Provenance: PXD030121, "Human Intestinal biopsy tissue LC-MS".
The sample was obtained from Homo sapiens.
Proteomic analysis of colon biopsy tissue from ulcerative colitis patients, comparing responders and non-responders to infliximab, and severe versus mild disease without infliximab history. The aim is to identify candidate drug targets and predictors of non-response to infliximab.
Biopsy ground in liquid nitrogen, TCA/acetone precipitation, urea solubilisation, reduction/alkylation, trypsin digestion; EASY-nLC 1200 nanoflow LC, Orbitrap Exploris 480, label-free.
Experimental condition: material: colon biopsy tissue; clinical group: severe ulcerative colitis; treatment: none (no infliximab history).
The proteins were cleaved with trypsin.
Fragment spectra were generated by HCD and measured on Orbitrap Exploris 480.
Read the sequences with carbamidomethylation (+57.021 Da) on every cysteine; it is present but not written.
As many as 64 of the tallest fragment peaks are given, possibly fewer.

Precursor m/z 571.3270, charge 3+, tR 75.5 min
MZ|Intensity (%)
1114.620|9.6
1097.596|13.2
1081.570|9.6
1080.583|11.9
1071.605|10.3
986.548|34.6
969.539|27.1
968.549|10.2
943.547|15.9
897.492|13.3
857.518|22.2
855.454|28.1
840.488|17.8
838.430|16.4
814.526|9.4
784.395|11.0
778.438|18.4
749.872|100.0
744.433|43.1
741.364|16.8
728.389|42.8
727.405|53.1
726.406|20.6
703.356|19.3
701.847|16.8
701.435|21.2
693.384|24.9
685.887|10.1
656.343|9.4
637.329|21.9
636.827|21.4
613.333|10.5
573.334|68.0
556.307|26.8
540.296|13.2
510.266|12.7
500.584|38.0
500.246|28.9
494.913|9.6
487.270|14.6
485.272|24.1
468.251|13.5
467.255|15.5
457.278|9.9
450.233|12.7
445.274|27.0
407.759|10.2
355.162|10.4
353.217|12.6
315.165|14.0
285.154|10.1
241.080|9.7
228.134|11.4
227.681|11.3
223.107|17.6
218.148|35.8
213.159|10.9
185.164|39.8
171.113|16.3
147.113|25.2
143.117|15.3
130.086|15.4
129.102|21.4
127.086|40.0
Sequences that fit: {"LGINSLQELK(+43.01)QNIAK": "90%"}
Error: -2.1 ppm; Bond coverage: 10 of 14; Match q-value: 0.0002; Source protein: Tumor protein D52 (TPD52, P55327); Residues: 111-125; Taxon: Homo sapiens
Ions assigned:
  147.11 y1
  218.15 y2
  445.27 y4
  573.33 y5
  744.43 y6
  857.52 y7
  986.55 y8
  1114.62 y9
  171.11 b2
  485.27 b5
  726.41 b7
  855.45 b8
  968.55 b9
  129.10 y1-H2O
  130.09 y1-NH3
  556.31 y5-NH3
  727.41 y6-NH3
  840.49 y7-NH3
  969.54 y8-NH3
  1097.60 y9-NH3
  467.26 b5-H2O
  468.25 b5-NH3
  838.43 b8-NH3
  143.12 a2
  457.28 a5
  228.13 int. IN
  285.15 int. GIN
  315.17 int. INS